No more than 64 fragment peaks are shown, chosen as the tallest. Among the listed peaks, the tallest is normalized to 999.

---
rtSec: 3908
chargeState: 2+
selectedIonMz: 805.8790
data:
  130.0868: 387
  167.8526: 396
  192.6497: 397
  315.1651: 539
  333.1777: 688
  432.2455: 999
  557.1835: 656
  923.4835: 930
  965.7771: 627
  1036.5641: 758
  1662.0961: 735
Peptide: DDGGTEITNYIVE[Carbamidomethyl]K
Probability: 40%
Close rivals: none of these (60%)
Identified fragments:
333.1777  y2 +E[Carbamidomethyl]K
432.2455  y3 +V
923.4835  y7
1036.5641  y8 +I
130.0868  y1-NH3
315.1651  y2-H2O
557.1835  b6-H2O

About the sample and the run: Source species: Mus musculus. Experimental condition: material: soleus muscle fiber sarcoplasm, laser-microdissected; extract: tryptic digest. Protein digestion was performed with trypsin. Measurements were performed with Q Exactive as the instrument.